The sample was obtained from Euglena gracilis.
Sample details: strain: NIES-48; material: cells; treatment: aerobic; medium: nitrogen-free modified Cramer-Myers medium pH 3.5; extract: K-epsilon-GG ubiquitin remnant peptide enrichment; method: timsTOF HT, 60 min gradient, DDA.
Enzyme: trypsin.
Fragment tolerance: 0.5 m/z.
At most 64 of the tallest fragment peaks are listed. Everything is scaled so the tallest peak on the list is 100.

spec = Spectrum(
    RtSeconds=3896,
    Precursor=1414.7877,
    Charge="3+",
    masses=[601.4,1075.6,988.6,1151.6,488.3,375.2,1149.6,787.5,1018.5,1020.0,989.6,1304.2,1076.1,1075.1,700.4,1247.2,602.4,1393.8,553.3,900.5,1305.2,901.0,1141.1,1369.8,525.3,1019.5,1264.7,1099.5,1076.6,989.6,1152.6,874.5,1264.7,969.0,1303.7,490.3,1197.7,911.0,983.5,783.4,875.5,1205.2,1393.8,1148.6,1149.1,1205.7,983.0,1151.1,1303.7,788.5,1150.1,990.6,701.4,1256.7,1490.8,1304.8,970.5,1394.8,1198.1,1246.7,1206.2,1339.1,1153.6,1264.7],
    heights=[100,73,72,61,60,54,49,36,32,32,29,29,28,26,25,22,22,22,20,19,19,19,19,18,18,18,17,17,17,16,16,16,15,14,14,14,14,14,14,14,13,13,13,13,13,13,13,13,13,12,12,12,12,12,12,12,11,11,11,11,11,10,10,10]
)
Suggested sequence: VLPGWGTAGIM[Oxidation]LIFMTLFAIFLTIILEIYNSSVILDIK (moderate, 70%); VLPGWGTAGIMLIFM[Oxidation]TLFAIFLTIILEIYNSSVILDIK (very weak, 15%)
The site of the modification is ambiguous.
Source protein: Photosystem II reaction center protein H (psbH, P31555)
Measured neutral mass: 4241.341 Da
Ions assigned for the first candidate: 375.2 is y3, 488.3 is y4, 525.3 is a5, 553.3 is b5, 601.4 is y5, 602.4 is y5+i, 700.4 is y6, 701.4 is y6+i, 787.5 is y7, 788.5 is y7+i, 874.5 is y8, 970.5 is y9-H2O, 988.6 is y9, 989.6 is y9+i, 1018.5 is b19²⁺, 1075.6 is b20²⁺, 1099.5 is b11, 1148.6 is b21²⁺, 1151.6 is y10, 1152.6 is y10+i, 1205.2 is b22²⁺, 1246.7 is y11-H2O or b23-H2O²⁺, 1264.7 is y11, 1393.8 is y12, 1394.8 is y12+i